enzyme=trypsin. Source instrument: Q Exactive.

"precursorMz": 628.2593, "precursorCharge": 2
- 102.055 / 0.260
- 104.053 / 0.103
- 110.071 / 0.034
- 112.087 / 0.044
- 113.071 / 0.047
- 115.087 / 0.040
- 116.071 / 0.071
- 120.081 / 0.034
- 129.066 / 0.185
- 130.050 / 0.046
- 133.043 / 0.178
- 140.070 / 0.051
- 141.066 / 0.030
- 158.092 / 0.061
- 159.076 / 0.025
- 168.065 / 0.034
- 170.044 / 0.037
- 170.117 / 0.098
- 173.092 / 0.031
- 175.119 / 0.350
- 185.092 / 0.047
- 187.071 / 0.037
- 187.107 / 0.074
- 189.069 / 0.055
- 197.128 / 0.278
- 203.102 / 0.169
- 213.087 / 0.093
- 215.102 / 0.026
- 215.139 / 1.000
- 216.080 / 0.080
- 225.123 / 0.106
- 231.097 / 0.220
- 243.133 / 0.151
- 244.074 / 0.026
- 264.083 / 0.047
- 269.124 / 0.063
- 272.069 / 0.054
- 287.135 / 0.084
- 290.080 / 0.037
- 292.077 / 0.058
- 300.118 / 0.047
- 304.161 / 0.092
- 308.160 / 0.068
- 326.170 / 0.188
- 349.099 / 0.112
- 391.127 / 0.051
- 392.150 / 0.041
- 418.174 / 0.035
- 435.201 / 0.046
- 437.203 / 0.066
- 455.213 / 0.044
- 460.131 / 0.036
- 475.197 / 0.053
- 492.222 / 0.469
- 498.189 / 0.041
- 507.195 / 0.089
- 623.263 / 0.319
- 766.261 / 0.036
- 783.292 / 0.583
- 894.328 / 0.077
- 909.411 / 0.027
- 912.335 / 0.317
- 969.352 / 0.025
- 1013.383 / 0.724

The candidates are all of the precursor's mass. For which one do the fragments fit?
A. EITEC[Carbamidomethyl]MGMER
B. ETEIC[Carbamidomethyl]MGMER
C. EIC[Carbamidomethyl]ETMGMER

Best fit: A
Matched b and y ions by option: 11 for A, 8 for B and 8 for C.

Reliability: 99%
Fragment matches: 102.055 a1, 104.053 immonium M, 112.087 immonium R-NH3, 133.043 immonium C(cam), 158.092 y1-NH3, 175.119 y1, 189.069 int MG, 203.102 int TE-CO, 213.087 int TE-H2O, 215.139 a2, 225.123 b2-H2O, 231.097 int TE, 243.133 b2, 264.083 int C[Carbamidomethyl]M-CO, 272.069 int EC[Carbamidomethyl]-H2O, 287.135 y2-NH3, 290.080 int EC[Carbamidomethyl], 292.077 int C[Carbamidomethyl]M, 304.161 y2, 326.170 b3-H2O, 349.099 int C[Carbamidomethyl]MG, 391.127 int TEC[Carbamidomethyl], 392.150 y6^2, 418.174 y3-NH3, 435.201 y3, 455.213 b4-H2O, 475.197 y4-NH3, 492.222 y4, 498.189 y8-H2O^2, 507.195 y8^2, 623.263 y5, 766.261 y6-NH3, 783.292 y6, 894.328 y7-H2O, 912.335 y7, 1013.383 y8